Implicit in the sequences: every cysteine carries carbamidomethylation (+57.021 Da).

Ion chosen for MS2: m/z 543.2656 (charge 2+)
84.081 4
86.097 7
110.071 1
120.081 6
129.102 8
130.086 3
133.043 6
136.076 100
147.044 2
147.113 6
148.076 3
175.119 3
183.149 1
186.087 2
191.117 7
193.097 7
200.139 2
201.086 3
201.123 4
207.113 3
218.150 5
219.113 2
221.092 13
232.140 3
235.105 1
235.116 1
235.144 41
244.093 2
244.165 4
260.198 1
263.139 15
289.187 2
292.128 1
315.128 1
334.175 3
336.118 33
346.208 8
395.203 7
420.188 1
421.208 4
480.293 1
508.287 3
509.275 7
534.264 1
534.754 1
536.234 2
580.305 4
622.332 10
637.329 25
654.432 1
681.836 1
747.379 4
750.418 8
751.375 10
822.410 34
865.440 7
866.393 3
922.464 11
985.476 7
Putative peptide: YGDLGAYGAAK
Assignment confidence: secure, 99%
Next best: none
Mods: none
Matched intensity: 58%
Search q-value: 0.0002
Protein: NADH dehydrogenase [ubiquinone] 1 beta subcomplex subunit 10 (PSYICH_LOCUS9742, A0A9P0D1Q4)
Organism: Psylliodes chrysocephalus
Residues the ladder does not order: none
Interpreted peaks:
ion	m/z
Imm-Y	136.076
b3	336.118
y7	637.329
b2	221.092
y10	922.464
y1-H2O	129.102
y4	346.208
y8	750.418
Imm-L/I	86.097
y5	509.275
a2	193.097
y9	865.440
y1	147.113
y2	218.150
y2-NH3	201.123
Imm-K-NH3	84.081
y6	580.305
int. AY-CO	207.113
y1-NH3	130.086
y2-H2O	200.139
y3	289.187
prec-NH3++	534.754
int. GAY	292.128
int. AY	235.105
prec-H2O++	534.264
Probable co-eluting peptide: VYAENIYGR (2+), giving y1 175.119, y2 232.140, b2 263.139, b3 334.175, y3 395.203, y4 508.287, y5 622.332, y6 751.375, y7 822.410, y8 985.476

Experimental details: Derived from Psylliodes chrysocephalus. Sample details: material: whole body, adult females (pool of 4). enzyme=trypsin. For these measurements the instrument was Q Exactive and fragmentation was done by HCD.